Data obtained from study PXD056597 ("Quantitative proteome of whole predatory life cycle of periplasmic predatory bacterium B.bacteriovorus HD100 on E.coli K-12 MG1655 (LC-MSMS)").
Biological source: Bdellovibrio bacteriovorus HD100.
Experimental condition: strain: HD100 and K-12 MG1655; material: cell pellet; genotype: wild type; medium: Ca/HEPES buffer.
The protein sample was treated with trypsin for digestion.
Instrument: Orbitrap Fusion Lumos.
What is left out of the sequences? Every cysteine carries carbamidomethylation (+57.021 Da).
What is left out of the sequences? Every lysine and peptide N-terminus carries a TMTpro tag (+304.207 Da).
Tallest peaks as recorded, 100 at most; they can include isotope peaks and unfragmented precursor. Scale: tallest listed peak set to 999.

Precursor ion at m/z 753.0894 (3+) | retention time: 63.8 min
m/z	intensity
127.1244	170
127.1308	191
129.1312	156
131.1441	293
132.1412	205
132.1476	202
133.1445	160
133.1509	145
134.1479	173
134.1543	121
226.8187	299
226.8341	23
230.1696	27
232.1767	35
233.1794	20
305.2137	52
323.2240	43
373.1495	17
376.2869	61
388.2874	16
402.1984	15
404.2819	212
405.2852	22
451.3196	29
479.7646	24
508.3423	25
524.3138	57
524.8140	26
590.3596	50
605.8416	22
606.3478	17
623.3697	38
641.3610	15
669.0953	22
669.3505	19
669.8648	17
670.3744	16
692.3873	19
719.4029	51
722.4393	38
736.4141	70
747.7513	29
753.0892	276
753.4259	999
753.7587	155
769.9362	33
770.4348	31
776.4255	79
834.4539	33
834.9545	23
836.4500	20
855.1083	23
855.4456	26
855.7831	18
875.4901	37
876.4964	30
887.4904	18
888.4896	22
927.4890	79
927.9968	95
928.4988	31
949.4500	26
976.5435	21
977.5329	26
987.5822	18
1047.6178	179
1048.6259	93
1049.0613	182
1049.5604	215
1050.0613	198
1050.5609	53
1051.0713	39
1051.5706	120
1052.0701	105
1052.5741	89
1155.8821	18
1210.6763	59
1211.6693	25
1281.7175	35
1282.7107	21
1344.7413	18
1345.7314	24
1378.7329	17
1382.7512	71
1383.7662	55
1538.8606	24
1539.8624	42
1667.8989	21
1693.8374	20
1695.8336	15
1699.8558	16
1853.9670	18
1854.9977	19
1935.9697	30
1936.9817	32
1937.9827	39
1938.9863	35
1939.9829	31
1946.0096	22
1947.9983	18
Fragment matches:
1047.6178: y7
524.3138: y7++
1210.6763: y8 +Y
605.8416: y8++
1281.7175: y9 +A
641.3610: y9++
1382.7512: y10 +T
1538.8606: y12 +GV
769.9362: y12++
1667.8989: y13 +E
834.4539: y13++
1853.9670: y14 +W
927.4890: y14++
404.2819: b1 +V
590.3596: b2 +W
719.4029: b3 +E
776.4255: b4 +G
875.4901: b5 +V
976.5435: b6 +T
376.2869: a1
753.0892: p+++
373.1495: internal-WEG
305.2137: cleaved tag
127.1244: reporter
127.1308: reporter
129.1312: reporter
131.1441: reporter
132.1412: reporter
132.1476: reporter
133.1445: reporter
133.1509: reporter
134.1479: reporter
134.1543: reporter
405.2852: b1 isotope
524.8140: y7++ isotope
606.3478: y8++ isotope
770.4348: y12++ isotope
834.9545: y13++ isotope
876.4964: b5 isotope
927.9968: y14++ isotope
928.4988: y14++ 2nd isotope
1048.6259: y7 isotope
1211.6693: y8 isotope
1282.7107: y9 isotope
1383.7662: y10 isotope
1539.8624: y12 isotope
Suggested sequence: VWEGVTAYPQSAGKR (secure, 99%)
Chemical formula: C90[13C]14H163N23[15N]4O28
Calculated monoisotopic mass: 2256.2512 Da
Order not fixed by the main ion series: P9-R15